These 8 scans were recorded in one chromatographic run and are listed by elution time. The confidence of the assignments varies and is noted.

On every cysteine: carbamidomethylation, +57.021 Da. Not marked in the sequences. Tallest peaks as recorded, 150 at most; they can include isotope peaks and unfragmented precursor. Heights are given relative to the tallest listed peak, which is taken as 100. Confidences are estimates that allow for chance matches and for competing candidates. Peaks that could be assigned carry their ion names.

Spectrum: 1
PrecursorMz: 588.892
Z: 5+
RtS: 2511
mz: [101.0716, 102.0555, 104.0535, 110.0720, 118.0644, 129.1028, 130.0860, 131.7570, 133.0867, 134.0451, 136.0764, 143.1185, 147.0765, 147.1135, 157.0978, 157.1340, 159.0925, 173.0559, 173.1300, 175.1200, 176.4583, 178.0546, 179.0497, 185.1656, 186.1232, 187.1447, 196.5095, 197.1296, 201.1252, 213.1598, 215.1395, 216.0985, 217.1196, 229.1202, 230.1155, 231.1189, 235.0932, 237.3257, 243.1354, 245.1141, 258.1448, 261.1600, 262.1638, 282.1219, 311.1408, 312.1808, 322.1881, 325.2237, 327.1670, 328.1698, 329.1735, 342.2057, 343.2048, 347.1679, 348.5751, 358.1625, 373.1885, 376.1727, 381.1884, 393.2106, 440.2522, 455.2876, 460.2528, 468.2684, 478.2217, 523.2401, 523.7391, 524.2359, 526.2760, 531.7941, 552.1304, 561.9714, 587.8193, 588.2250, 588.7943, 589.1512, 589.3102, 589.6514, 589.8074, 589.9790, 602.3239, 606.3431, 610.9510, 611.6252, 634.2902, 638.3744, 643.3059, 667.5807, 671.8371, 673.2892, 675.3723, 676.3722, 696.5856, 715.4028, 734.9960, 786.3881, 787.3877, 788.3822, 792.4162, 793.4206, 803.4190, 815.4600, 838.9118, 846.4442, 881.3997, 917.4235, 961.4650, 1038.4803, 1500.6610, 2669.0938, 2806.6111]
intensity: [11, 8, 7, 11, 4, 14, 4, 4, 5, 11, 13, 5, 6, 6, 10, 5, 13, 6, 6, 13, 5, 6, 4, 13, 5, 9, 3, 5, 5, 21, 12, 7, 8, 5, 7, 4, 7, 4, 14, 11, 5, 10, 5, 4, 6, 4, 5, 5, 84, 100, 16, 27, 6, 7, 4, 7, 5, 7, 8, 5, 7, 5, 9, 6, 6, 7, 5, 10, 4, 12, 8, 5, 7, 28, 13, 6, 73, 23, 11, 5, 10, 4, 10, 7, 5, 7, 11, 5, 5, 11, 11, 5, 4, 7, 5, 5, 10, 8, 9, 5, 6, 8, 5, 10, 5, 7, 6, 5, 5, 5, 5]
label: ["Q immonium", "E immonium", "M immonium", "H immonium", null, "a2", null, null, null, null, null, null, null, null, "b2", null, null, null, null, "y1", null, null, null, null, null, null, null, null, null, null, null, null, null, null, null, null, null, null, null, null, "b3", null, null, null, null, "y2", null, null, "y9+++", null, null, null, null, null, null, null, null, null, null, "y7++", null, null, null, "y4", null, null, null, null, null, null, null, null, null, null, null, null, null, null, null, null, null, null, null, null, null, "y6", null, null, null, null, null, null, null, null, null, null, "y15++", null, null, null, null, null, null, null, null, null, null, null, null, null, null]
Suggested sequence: VGTIGSHVGQSNQTEAGHSLGHM(ox)GIGVHR as its M+1 isotope [0.85]
Theoretical neutral mass: 2938.4216 Da
Explained intensity: 18%
Neutral mass: 2939.424 Da (M+1 peak)

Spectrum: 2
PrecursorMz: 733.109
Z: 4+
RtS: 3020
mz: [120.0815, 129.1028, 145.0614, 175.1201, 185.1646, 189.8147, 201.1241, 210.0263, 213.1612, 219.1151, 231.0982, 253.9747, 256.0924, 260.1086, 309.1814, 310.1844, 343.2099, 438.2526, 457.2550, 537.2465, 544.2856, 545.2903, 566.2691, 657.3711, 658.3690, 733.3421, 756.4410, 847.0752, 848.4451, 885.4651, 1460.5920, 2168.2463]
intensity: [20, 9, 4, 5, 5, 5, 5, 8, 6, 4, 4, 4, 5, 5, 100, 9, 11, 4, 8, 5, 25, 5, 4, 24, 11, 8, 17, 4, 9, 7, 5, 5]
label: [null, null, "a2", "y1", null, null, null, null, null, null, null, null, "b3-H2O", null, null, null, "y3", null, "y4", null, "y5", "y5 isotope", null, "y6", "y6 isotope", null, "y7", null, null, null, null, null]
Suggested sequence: DGTAM(ox)EVEAGPEKKPAEANTEVLSNPAR as its M+2 isotope [0.90]
Theoretical neutral mass: 2926.3978 Da
Explained intensity: 33%
Neutral mass: 2928.407 Da (M+2 peak)

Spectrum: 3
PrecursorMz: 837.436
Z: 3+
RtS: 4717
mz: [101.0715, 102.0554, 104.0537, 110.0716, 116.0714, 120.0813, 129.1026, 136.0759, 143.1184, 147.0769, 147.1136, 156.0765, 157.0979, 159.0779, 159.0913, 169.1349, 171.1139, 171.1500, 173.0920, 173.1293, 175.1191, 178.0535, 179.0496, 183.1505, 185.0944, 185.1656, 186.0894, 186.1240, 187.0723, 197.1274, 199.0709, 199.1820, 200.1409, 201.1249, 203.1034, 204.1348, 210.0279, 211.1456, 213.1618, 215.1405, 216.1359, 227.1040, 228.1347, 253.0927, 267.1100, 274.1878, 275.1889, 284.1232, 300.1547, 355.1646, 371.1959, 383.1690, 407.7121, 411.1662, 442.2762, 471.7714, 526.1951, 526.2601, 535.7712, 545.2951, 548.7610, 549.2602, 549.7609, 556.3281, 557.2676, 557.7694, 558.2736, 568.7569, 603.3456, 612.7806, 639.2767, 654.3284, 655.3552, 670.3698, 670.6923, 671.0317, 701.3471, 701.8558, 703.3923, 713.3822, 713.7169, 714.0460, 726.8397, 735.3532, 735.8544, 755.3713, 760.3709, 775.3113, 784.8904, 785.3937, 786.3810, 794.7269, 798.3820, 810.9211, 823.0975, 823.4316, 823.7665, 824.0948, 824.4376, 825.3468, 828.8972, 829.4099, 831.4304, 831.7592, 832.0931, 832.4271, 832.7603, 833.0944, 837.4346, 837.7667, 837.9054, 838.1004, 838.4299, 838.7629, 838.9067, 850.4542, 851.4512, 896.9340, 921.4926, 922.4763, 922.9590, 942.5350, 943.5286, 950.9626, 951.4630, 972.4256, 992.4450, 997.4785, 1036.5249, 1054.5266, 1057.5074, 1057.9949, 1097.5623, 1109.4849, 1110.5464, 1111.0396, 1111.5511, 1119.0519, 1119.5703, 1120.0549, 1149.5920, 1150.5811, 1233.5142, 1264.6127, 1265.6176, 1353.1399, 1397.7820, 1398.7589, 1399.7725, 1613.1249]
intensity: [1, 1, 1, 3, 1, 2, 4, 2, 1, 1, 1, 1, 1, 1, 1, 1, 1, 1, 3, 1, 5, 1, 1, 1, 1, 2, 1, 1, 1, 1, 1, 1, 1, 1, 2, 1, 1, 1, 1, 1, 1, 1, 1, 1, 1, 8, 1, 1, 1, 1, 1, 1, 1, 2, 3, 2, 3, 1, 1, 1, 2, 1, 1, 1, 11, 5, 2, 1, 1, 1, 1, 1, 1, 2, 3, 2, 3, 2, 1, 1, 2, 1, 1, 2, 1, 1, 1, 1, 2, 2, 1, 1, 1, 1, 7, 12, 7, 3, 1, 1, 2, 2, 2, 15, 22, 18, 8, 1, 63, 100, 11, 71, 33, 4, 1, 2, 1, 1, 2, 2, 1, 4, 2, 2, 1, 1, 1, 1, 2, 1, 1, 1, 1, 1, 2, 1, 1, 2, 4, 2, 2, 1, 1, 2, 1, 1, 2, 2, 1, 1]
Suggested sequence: no confident match
Neutral mass: 2509.286 Da

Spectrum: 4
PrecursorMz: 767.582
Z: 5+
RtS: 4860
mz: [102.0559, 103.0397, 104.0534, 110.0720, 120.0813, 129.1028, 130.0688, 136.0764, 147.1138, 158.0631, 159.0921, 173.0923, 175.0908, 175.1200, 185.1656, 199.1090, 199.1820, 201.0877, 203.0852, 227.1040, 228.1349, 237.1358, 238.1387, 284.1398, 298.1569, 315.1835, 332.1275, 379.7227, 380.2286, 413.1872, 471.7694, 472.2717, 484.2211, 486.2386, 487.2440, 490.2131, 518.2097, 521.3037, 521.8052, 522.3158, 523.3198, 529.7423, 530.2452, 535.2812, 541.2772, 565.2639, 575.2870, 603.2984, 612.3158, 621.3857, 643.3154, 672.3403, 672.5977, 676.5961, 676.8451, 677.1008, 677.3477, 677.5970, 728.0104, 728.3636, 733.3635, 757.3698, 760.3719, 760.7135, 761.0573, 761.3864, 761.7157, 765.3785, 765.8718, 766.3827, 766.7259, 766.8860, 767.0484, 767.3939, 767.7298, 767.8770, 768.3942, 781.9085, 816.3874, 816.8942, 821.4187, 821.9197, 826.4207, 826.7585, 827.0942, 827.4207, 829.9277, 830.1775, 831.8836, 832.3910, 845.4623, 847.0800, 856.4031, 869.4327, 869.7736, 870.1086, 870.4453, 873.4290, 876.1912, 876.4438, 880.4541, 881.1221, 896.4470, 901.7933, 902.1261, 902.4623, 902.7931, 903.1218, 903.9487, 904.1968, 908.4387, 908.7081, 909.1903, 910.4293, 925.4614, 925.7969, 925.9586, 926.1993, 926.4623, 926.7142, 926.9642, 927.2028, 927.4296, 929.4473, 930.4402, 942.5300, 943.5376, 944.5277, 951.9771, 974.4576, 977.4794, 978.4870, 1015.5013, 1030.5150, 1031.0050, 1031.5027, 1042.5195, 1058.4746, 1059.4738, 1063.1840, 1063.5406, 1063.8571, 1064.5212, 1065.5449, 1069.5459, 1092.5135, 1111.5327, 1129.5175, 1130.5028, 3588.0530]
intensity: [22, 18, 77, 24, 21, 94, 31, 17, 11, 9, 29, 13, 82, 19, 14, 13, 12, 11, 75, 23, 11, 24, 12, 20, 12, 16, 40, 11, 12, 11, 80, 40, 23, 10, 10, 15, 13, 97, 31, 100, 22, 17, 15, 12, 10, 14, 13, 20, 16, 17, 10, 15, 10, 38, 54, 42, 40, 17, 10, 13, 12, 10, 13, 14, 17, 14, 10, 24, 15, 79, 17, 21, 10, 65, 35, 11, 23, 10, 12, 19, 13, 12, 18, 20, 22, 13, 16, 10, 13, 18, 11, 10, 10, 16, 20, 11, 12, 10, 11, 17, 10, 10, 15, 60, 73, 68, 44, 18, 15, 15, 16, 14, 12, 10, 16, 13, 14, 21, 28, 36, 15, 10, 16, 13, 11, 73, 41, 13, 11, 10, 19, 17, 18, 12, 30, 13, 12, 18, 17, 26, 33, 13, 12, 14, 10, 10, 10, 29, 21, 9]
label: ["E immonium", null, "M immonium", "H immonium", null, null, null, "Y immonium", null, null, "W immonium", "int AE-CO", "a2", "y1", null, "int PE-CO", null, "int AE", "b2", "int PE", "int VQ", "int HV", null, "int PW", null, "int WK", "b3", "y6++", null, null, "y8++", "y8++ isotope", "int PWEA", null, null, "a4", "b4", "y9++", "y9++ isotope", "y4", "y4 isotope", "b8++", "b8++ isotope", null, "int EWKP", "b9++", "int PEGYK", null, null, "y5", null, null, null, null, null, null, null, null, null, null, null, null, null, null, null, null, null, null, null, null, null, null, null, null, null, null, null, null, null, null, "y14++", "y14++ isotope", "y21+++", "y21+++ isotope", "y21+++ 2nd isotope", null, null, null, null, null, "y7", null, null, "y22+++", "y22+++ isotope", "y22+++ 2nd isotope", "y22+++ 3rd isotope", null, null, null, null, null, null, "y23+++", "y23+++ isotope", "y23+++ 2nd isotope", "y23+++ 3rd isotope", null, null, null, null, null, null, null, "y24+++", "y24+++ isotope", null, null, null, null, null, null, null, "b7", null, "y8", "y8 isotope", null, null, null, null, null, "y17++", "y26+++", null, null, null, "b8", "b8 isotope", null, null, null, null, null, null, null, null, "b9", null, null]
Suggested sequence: MAEWKPWEAPEGYKVQIM(ox)IEENDVPSHVPLHR as its M+2 isotope [0.90] / MAEWKPWEAPEGYKVQIM(ox)IEEN(deam)DVPSHVPLHR as its M+1 isotope [0.10]
Theoretical neutral mass: 3830.8549 Da
Explained intensity: 50%
Neutral mass: 3832.874 Da (M+2 peak)

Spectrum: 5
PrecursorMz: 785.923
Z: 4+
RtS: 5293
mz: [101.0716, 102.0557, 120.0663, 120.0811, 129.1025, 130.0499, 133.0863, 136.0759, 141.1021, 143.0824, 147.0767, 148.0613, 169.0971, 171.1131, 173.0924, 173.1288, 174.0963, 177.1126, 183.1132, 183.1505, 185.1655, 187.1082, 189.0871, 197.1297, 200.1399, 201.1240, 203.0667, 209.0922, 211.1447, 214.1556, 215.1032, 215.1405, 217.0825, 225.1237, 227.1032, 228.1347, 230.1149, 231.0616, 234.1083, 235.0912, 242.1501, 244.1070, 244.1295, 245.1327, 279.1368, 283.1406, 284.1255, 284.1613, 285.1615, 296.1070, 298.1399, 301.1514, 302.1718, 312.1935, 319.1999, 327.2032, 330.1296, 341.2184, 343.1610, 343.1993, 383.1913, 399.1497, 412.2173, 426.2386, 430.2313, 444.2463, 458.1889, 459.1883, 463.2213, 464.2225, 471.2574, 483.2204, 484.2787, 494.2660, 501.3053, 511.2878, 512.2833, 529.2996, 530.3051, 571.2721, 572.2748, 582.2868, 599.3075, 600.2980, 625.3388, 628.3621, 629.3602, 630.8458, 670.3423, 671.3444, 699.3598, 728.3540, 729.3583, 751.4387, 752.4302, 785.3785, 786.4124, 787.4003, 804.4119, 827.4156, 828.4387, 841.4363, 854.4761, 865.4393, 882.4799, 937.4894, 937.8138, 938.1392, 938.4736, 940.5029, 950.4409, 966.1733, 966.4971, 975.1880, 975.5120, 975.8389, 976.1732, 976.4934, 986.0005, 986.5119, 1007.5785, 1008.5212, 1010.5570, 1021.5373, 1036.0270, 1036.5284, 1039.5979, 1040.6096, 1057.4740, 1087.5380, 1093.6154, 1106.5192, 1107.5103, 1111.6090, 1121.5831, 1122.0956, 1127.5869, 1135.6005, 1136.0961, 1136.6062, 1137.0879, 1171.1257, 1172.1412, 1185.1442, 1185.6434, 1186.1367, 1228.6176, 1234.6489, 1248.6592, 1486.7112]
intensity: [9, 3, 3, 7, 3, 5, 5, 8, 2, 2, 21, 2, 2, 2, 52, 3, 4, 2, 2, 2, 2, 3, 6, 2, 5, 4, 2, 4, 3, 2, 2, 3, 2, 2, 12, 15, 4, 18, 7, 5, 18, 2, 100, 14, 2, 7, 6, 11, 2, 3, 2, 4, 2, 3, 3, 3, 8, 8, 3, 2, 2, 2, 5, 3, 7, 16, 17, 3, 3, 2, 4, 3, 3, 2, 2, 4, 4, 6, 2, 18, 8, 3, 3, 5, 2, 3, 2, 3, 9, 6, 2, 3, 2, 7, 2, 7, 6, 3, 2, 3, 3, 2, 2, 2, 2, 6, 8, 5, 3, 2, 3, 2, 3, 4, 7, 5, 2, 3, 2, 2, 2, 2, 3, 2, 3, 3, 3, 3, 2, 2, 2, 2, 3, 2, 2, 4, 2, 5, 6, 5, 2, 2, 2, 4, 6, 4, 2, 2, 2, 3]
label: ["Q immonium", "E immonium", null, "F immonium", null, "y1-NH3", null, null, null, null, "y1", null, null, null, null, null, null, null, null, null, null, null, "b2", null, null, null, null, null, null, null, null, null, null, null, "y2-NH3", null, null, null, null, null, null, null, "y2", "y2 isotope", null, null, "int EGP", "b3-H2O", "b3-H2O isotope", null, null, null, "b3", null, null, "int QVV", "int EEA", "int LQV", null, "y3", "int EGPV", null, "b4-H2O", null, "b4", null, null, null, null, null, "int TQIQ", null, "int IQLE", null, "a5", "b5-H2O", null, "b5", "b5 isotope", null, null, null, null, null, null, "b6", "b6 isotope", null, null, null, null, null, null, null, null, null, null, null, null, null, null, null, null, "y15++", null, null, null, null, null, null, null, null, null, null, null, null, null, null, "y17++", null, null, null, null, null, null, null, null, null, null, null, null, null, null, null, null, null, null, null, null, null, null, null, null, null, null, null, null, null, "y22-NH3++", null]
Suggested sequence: STLQVVSLTQIQLEEAM(ox)KPVRFEGPVPQ [0.90]
Theoretical neutral mass: 3139.6587 Da
Explained intensity: 34%
Neutral mass: 3139.663 Da
Specificity: one end was not made by the enzyme

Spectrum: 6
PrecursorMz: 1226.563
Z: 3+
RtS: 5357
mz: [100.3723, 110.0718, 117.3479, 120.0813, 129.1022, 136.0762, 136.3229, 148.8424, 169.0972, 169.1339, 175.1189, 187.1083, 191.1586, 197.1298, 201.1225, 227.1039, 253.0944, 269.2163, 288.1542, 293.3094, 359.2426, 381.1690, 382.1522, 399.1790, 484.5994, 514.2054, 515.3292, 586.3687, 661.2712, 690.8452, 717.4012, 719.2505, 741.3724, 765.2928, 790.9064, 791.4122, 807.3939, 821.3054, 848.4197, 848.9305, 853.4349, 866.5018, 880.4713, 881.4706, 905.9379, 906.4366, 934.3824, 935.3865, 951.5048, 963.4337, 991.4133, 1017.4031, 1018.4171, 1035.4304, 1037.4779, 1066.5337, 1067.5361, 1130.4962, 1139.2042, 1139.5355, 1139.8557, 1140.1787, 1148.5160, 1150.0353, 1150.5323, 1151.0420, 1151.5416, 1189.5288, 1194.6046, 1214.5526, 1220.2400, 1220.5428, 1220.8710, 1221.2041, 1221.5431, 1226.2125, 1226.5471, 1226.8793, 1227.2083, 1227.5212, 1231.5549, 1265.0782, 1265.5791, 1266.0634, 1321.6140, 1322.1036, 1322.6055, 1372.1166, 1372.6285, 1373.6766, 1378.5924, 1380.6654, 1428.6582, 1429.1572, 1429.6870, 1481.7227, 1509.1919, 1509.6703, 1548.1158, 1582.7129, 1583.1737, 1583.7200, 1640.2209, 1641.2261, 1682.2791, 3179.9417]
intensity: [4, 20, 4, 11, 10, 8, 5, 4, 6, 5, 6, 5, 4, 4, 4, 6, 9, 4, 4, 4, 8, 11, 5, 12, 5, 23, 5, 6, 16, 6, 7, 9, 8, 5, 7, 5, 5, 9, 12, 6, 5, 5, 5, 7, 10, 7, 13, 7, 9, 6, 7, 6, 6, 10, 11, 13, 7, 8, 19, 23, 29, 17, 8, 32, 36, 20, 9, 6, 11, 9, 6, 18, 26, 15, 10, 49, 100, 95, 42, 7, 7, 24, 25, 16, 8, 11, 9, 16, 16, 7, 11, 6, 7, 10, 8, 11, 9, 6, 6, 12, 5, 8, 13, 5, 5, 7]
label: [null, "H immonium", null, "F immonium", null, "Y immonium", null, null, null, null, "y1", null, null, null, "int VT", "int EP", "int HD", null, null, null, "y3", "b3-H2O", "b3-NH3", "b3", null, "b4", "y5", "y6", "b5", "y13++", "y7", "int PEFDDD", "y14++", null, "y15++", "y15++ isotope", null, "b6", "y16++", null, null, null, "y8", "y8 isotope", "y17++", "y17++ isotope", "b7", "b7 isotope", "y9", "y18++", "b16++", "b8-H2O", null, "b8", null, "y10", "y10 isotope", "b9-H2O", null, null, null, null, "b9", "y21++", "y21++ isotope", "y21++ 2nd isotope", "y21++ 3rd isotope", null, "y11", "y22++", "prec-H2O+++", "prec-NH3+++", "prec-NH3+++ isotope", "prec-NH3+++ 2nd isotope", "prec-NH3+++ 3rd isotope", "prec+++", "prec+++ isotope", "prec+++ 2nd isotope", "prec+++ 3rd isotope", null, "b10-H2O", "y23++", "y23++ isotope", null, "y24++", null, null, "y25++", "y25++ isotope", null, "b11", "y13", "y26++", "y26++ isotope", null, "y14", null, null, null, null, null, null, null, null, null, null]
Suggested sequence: NFHDFCLTITEPEFDDDVTGEKDAYMAGVLAR as its M+1 isotope [0.99]
Theoretical neutral mass: 3675.6498 Da
Explained intensity: 74%
Neutral mass: 3676.667 Da (M+1 peak)

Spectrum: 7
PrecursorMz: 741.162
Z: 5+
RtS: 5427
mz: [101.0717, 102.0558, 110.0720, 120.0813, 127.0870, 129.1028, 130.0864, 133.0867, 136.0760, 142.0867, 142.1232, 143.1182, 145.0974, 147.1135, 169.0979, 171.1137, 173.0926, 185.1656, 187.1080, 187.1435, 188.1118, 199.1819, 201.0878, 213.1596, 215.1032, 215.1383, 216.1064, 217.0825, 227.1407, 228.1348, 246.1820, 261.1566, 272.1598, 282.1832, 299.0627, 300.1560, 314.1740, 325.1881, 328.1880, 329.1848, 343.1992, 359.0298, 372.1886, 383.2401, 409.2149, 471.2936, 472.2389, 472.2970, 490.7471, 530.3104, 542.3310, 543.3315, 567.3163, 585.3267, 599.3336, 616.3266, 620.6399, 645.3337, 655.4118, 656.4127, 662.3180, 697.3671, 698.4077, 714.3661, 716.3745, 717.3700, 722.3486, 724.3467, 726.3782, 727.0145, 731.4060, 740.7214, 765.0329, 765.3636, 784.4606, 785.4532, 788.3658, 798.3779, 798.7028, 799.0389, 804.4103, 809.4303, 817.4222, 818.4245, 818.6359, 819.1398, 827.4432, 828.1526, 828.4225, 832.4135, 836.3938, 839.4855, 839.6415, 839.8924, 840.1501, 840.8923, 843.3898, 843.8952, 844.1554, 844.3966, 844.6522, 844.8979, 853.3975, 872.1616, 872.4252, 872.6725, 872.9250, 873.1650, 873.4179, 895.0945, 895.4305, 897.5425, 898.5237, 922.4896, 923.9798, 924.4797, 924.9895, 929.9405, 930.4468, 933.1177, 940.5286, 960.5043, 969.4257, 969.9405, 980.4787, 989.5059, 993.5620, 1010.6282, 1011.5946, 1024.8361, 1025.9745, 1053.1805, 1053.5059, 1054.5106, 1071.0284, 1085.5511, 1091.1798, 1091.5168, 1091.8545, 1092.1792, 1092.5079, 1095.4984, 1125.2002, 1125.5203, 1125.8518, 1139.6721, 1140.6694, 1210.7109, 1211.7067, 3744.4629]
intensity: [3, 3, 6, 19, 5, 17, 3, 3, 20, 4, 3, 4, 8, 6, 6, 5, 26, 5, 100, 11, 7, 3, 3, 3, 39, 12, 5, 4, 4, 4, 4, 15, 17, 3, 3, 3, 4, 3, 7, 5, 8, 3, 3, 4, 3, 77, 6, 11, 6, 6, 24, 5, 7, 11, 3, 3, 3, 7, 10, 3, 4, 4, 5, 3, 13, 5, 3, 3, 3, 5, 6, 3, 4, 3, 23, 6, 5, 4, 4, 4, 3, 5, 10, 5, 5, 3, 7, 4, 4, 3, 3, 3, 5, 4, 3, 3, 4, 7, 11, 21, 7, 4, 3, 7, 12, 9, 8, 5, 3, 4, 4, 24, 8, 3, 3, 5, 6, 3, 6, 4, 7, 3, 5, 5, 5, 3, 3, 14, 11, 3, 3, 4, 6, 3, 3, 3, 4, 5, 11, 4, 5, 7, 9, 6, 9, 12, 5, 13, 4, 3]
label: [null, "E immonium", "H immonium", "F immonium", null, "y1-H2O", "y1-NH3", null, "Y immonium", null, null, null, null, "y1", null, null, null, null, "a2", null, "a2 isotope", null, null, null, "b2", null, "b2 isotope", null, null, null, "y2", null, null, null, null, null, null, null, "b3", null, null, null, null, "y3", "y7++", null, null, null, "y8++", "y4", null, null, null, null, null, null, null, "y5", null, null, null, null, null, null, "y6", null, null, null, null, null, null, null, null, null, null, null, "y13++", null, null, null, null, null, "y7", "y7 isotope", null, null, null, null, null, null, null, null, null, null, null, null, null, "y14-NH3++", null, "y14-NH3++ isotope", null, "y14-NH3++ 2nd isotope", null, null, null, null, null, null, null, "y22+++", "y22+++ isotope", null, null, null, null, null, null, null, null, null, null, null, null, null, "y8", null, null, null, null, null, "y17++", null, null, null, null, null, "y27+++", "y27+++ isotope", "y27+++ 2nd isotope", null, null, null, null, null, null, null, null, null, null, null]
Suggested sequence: DVITDSCLIKEFDLLSM(ox)KHEDVDYTADFHVK as its M+2 isotope [0.99]
Theoretical neutral mass: 3698.7484 Da
Explained intensity: 32%
Neutral mass: 3700.774 Da (M+2 peak)

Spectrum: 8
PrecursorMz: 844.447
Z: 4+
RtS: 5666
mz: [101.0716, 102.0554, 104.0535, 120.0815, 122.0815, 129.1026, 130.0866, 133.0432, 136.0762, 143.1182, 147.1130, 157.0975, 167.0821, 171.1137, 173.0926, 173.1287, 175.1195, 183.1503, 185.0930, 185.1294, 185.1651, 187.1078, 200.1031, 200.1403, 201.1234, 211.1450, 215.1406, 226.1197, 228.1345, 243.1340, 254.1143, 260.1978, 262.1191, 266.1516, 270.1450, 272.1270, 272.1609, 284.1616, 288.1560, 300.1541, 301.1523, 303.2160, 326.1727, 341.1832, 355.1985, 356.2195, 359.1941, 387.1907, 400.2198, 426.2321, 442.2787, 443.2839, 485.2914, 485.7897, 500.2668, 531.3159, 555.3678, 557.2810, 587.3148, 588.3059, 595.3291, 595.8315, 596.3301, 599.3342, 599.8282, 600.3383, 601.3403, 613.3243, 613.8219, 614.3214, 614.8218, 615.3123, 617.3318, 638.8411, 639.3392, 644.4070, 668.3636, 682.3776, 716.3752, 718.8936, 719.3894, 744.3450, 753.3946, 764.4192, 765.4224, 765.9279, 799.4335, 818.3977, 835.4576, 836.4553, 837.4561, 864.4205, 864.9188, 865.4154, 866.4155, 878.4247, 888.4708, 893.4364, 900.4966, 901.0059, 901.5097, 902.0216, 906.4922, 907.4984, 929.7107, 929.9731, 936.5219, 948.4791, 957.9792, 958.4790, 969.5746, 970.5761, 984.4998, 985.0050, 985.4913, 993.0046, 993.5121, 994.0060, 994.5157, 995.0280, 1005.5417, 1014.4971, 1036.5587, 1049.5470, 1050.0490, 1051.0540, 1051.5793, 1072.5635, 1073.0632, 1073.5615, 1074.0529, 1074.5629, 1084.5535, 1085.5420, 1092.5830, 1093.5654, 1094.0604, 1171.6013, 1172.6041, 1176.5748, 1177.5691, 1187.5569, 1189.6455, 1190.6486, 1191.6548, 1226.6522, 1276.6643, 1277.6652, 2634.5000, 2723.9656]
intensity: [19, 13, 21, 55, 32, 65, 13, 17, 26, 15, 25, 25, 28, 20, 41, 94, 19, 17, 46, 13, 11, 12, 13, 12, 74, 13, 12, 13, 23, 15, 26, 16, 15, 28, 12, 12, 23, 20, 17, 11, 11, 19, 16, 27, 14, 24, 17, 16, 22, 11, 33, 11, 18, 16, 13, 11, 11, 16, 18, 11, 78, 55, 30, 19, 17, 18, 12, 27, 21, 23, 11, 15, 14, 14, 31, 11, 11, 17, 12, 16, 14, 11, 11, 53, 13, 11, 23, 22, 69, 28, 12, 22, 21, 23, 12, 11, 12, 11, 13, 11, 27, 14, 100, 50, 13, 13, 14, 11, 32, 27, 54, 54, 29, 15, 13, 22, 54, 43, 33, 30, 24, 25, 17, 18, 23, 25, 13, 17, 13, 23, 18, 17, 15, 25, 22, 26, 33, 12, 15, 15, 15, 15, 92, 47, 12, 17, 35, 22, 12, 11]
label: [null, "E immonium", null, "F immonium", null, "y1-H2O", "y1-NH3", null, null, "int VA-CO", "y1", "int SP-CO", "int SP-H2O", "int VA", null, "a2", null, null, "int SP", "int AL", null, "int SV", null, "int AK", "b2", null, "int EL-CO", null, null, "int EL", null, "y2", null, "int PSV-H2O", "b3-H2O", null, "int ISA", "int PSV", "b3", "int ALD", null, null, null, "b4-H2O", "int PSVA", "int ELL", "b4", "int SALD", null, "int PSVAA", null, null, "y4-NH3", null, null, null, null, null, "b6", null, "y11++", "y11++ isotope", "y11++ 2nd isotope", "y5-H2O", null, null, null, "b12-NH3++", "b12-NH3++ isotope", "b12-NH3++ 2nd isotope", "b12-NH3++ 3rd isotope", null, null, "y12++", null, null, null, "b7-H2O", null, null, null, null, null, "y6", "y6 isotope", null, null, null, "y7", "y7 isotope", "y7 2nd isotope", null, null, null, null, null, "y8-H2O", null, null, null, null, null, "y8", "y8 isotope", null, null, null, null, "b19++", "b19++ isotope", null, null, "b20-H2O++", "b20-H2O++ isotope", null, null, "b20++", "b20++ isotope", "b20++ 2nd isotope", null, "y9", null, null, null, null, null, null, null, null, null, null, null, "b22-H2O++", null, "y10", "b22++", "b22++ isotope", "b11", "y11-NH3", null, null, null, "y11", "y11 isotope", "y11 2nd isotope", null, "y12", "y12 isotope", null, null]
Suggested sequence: SISALDLVKEN(deam)AKVDSADGAISPSVAAFDELLK [0.95]
Theoretical neutral mass: 3373.7504 Da
Explained intensity: 58%
Neutral mass: 3373.759 Da

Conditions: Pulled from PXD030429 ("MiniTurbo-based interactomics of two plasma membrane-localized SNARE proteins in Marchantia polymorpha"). Source organism: Marchantia polymorpha. Digestion: trypsin. The instrument was Q Exactive, and the fragmentation method was HCD.